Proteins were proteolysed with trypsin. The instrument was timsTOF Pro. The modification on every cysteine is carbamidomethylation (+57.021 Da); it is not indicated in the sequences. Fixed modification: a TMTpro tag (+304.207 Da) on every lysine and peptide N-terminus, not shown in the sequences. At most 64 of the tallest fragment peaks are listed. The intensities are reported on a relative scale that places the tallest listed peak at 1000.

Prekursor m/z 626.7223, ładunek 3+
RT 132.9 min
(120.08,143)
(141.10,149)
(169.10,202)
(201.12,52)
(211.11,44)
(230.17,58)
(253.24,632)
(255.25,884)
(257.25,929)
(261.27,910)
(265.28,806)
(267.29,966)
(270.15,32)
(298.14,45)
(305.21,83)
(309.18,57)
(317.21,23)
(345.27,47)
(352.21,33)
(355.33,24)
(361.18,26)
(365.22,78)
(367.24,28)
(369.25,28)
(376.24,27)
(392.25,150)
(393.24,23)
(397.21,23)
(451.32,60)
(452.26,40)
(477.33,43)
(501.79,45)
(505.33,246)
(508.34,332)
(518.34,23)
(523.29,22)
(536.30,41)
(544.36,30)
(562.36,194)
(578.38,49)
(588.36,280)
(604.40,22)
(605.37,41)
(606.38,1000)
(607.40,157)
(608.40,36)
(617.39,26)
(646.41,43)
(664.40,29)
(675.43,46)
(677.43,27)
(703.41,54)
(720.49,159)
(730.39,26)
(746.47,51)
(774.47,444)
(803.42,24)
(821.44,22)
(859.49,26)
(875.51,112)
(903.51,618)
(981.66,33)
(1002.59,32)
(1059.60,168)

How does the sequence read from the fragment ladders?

Converting the precursor at m/z 626.7223 (3+) to neutral mass gives 1877.145 Da.

y series from the C-terminal end, starting value H2O + H+ (19.018):
y1 451.32: +432.30 = K(+304.21)
y2 508.34: +57.02 = G
y3 607.40: +99.06 = V
y4 720.49: +113.09 = L/I
Between the last y ion and the whole peptide (MH+): 1157.66 = a gap, not read here

Start at 1.007 (a proton) and follow the b series from the N-terminus:
b1 392.25: +391.24 = S with the terminal +304.21
b2 505.33: +113.08 = L/I
b3 606.38: +101.05 = T
b5 774.47: +168.09 = possibly A + P
b6 903.51: +129.04 = E
b7 1002.59: +99.08 = V
b8 1059.60: +57.01 = G

The complement of y 720.49 lies 99.07 from b 1059.60: V

The steps fix SLT<gap 168.09>EVGVLVGK, where a mass stands for residues that they leave open. L = Leu or Ile.

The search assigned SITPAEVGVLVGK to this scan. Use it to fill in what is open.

168.09: PA, 168.090 by calculation
Peptide mass: 1877.148 Da (calculated).

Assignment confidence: almost certain
Peak identities: internal-PAE 298.14, cleaved tag 305.21, internal-VGVL 369.25, b(1) 392.25, internal-PAEV 397.21, y(1) 451.32, a(2) 477.33, b(2) 505.33, y(2) 508.34, a(3) 578.38, y(9) 2+ 588.36, b(3) 606.38, y(3) 607.40, y(4) 720.49, a(5) 746.47, b(5) 774.47, a(6) 875.51, b(6) 903.51, b(7) 1002.59, b(8) 1059.60